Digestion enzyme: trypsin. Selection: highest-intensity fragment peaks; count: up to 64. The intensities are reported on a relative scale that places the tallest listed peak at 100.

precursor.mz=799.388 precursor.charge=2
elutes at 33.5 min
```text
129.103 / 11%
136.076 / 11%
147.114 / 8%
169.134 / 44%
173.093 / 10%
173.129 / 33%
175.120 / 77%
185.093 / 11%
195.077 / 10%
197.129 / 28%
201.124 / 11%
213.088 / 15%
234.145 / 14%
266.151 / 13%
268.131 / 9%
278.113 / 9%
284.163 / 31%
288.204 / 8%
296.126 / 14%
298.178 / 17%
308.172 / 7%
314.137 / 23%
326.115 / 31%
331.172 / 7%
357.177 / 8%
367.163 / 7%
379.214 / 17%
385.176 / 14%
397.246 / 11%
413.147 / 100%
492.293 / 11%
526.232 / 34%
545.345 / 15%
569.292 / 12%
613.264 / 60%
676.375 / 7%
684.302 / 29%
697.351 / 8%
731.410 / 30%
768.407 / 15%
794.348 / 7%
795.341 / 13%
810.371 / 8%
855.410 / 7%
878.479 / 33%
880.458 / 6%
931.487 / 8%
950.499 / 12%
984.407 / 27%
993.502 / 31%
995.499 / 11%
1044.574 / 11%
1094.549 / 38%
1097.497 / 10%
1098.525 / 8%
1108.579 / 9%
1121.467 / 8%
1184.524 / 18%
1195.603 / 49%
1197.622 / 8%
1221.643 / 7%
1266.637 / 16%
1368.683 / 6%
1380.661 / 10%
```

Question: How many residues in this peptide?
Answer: Residue count: 15.

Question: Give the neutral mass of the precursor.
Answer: M = (m/z − 1.00728) × 2 = 1596.761 Da.

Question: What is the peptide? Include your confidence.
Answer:
1) ETTATTDFGEGSLLR, confident, 99%

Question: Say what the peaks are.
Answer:
y1 175.12
y2 288.20
y5 545.35
y7 731.41
y8 878.48
y9 993.50
y10 1094.55
y11 1195.60
y12 1266.64
b2-H2O 213.09
b3-H2O 314.14
b4-H2O 385.18

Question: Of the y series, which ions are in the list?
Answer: y1, y2, y5, y7, y8, y9, y10, y11 and y12.

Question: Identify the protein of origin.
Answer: Heat shock protein 75 kDa, mitochondrial (Trap1, A1Z6L9), residues 549 to 563.